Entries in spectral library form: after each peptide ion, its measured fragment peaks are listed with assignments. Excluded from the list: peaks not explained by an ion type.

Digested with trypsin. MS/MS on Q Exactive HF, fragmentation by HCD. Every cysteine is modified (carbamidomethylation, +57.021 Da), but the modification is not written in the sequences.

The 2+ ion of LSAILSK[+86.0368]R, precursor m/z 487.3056
157.1335 19 internal-AI-CO
159.0760 2 internal-SA
173.1284 25 a2
175.1190 11 y1
183.1127 25 b2-H2O
185.1280 7 internal-AI
199.1803 6 internal-IL-CO
201.1233 23 b2
227.1750 4 internal-IL
254.1497 44 b3-H2O
272.1593 24 b3
351.7284 3 y5^2+
357.2492 12 a4
367.2338 3 b4-H2O
385.2441 7 b4
389.2495 5 y2
476.2827 48 y3
571.3557 3 y4-H2O
589.3668 100 y4
702.4509 41 y5
773.4878 64 y6
842.5120 6 y7-H2O
860.5201 44 y7
Posterior probability: 90%

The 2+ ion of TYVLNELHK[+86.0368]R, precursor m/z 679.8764
175.1188 15 y1
185.1646 7 internal-VL-CO
213.1597 5 internal-VL
228.1341 3 internal-LN
237.1233 82 a2
244.0928 3 internal-NE
263.1388 3 internal-YV
265.1181 100 b2
327.2026 4 internal-VLN
357.1773 3 internal-LNE
364.1866 40 b3
389.2506 14 y2
441.7453 4 y6^2+
477.2698 2 b4
498.2861 13 y7^2+
526.3099 29 y3
547.8203 25 y8^2+
629.3502 6 y9^2+
639.3933 21 y4
670.8692 5 prec-H2O^2+
671.3627 9 prec-NH3^2+
703.3245 4 b6-NH3
720.3539 4 b6
768.4365 23 y5
865.4540 5 y6-NH3
882.4786 67 y6
970.5007 3 b8
978.5359 4 y7-NH3
995.5627 70 y7
1077.6057 4 y8-NH3
1094.6305 39 y8
Posterior probability: 90%